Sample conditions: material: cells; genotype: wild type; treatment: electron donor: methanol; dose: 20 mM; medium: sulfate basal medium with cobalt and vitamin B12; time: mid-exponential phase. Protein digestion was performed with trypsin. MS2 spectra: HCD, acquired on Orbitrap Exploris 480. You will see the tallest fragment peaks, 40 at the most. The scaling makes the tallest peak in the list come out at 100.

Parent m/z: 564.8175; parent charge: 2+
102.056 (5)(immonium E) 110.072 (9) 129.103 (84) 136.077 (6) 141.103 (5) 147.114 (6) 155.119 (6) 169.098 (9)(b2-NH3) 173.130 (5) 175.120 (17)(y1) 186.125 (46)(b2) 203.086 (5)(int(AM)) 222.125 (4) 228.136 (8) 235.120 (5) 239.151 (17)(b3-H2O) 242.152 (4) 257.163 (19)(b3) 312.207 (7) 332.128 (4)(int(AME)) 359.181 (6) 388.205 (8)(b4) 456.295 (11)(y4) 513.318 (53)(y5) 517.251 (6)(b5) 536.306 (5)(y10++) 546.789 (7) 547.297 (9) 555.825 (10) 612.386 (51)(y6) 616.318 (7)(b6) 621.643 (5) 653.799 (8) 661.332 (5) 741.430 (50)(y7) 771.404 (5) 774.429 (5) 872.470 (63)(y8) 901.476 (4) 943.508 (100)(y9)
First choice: GKAMEVGPLAR
Probability correct: 99%
PTMs: none
Elemental formula: C48H85N15O14S
Monoisotopic mass: 1127.6121 Da
Error: +7.4 ppm
Explained intensity: 69%
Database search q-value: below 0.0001
Observed mass: 1127.620 Da
Order taken from the database: P8-A10